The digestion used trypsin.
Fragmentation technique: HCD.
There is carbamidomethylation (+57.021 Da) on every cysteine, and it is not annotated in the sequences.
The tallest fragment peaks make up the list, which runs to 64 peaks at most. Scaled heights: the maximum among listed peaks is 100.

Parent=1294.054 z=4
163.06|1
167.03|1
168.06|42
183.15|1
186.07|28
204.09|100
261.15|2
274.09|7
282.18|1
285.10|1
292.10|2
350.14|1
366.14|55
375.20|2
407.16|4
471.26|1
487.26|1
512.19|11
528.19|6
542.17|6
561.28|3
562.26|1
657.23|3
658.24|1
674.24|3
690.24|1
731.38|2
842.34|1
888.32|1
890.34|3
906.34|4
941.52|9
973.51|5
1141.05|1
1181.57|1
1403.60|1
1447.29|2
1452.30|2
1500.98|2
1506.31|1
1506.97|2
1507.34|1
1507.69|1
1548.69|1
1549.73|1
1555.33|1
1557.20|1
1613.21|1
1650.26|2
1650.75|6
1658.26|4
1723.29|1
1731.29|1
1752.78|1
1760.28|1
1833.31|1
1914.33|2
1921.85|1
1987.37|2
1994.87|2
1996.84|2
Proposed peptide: MHYDQSQPPYYNVTAM(ox)NVPIAVWNGGK, glycosylated (about 2077 Da of glycan, composition uncertain) (0.90)
Measured neutral mass: 5172.187 Da
Ion assignments: 168.06 HexNAc-2H2O oxonium; 186.07 HexNAc-H2O oxonium; 204.09 HexNAc oxonium; 261.15 y3; 282.18 internal PIA; 366.14 HexHexNAc oxonium; 375.20 y4; 471.26 y9++; 512.19 HexHexNAcFuc oxonium; 528.19 Hex2HexNAc oxonium; 561.28 y5; 731.38 y7; 890.34 b7; 941.52 y9; 1650.26 Y1++; 1650.75 Y1++ M+1; 1723.29 Y1+Fuc++; 1994.87 Y5++